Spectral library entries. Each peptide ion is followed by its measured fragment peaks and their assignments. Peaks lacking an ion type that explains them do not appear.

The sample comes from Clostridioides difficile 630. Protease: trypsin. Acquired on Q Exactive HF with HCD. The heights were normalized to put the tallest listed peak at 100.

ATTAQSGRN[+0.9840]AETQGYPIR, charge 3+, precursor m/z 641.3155
pic 101.071 intensité 16 (imm(Q));
pic 136.076 intensité 15 (imm(Y));
pic 145.097 intensité 59 (a2);
pic 155.082 intensité 23 (b2-H2O);
pic 173.092 intensité 46 (b2);
pic 175.121 intensité 21 (y1);
pic 256.130 intensité 39 (b3-H2O);
pic 327.165 intensité 14 (b4-H2O);
pic 368.231 intensité 17 (y3-NH3);
pic 385.255 intensité 33 (y3);
pic 548.319 intensité 14 (y4);
pic 605.342 intensité 78 (y5);
pic 681.845 intensité 21 (y12^2);
pic 725.358 intensité 67 (y13^2);
pic 733.406 intensité 26 (y6);
pic 780.386 intensité 20 (y14-H2O^2);
pic 780.874 intensité 34 (y14-NH3^2);
pic 789.385 intensité 52 (y14^2);
pic 789.889 intensité 55 (y14^2 M+1);
pic 824.907 intensité 69 (y15^2);
pic 834.450 intensité 24 (y7);
pic 866.920 intensité 14 (y16-NH3^2);
pic 875.429 intensité 100 (y16^2);
pic 1034.525 intensité 66 (y9)
Est. probability: 95%